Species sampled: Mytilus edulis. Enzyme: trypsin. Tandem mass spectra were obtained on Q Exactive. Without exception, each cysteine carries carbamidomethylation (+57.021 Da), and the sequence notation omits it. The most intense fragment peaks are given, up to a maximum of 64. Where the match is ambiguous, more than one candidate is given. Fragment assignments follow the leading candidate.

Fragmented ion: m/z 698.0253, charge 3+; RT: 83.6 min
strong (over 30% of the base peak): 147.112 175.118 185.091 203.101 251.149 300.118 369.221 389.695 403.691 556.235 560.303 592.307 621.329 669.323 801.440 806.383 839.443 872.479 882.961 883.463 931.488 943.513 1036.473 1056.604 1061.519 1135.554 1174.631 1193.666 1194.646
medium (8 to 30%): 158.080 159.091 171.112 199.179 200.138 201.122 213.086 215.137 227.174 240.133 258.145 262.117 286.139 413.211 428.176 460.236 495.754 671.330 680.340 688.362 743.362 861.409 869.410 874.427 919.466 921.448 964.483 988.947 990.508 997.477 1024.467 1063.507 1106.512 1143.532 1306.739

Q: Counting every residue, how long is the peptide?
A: Peptide length = 19 residues.

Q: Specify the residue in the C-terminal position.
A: K, that is, lysine.

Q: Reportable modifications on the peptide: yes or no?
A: No modifications to list.

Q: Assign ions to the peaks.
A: 147.112 = y1, 560.303 = y5, 688.362 = y6, 801.440 = y7, 872.479 = y8, 943.513 = y9, 1056.604 = y10, 1193.666 = y11, 1306.739 = y12, 839.443 = y15(2+), 882.961 = y16(2+), 931.488 = y17(2+), 621.329 = y17(3+), 1036.473 = b9, 258.145 = y2-H2O, 671.330 = y6-NH3, 213.086 = b2-H2O, 964.483 = b18-H2O(2+), 203.101 = a2, 286.139 = int TPS, 300.118 = int PSD, 413.211 = int LQGN, 428.176 = int PSDQ, 556.235 = int PSDQQ, 883.463 = y16(2+)+i

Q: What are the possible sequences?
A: ETPSDQQLHLAALQGNLEK (99%)